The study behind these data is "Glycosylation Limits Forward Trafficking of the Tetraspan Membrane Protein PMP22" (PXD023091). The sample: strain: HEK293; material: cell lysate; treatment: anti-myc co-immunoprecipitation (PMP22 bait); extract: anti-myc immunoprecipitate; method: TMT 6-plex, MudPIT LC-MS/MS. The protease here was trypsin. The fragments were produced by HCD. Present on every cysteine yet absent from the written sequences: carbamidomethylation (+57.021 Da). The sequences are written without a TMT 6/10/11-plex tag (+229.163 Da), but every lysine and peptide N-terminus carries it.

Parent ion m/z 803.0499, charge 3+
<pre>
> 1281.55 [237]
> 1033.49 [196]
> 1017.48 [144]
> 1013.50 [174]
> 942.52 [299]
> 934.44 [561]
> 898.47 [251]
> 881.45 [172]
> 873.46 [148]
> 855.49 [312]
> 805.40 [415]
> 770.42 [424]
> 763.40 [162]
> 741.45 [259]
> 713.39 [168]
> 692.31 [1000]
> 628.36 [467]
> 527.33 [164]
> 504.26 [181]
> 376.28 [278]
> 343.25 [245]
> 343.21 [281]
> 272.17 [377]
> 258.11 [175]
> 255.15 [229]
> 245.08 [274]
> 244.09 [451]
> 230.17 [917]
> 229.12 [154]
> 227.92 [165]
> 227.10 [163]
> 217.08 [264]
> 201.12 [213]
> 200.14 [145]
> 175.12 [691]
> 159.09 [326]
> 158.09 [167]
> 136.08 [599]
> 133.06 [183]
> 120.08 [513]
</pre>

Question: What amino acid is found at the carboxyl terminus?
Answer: The residue is arginine (R).

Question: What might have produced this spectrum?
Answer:
#1 MDTDLETMDLDQGGEALAPR [99%]

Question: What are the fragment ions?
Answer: 692.31 b4, 230.17 whole tag, 175.12 y1, 934.44 b6, 244.09 internal DQ, 770.42 y8, 805.40 b5, 272.17 y2, 343.21 y3, 217.08 internal DT, 898.47 y9, 1281.55 b9, 255.15 y2-17, 201.12 internal DL-28, 258.11 internal GEA, 1013.50 y10, 881.45 y9-17, 713.39 y7, 158.09 y1-17, 527.33 y5, 229.12 internal DL, 1017.48 b7-18

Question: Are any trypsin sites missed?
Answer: Zero.

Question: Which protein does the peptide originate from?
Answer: U5 small nuclear ribonucleoprotein 200 kDa helicase (SNRNP200, O75643), residues 387 to 406.

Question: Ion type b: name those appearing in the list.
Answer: b4, b5, b6 and b9.